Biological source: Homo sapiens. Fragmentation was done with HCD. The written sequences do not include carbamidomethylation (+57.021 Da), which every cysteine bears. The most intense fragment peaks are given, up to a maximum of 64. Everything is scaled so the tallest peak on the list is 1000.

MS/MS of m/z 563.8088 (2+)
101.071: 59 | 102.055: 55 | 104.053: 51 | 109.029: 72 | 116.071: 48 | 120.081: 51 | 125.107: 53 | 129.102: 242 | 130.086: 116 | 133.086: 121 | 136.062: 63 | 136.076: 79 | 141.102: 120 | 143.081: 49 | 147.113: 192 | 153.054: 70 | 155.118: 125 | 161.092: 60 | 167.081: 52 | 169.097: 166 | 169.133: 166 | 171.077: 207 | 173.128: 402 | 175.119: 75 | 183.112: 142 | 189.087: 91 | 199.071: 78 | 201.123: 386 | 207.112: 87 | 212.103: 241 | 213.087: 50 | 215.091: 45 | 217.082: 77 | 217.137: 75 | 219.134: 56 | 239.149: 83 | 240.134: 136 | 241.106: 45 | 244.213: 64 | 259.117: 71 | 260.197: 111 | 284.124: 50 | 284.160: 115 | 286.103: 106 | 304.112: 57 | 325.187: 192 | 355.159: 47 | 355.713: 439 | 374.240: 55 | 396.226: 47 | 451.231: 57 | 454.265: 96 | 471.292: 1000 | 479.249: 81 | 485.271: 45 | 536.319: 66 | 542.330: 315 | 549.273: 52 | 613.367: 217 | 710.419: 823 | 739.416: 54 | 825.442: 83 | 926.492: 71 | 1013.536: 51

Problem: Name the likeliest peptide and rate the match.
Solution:
1. LSTDPAAPNLK: almost certain

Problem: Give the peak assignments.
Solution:
147.113,y1
260.197,y2
374.240,y3
471.292,y4
542.330,y5
613.367,y6
710.419,y7
355.713,y7++
825.442,y8
926.492,y9
201.123,b2
129.102,y1-H2O
130.086,y1-NH3
454.265,y4-NH3
183.112,b2-H2O
284.160,b3-H2O
173.128,a2
141.102,int. PA-CO
143.081,int. AA
161.092,int. ST-CO
169.097,int. PA
171.077,int. ST-H2O
189.087,int. ST
199.071,int. TD-H2O
212.103,int. PN
213.087,int. DP
217.082,int. TD
240.134,int. PAA
284.124,int. DPA
286.103,int. STD-H2O
304.112,int. STD
325.187,int. PNL
355.159,int. DPAA
396.226,int. APNL
451.231,int. PAAPN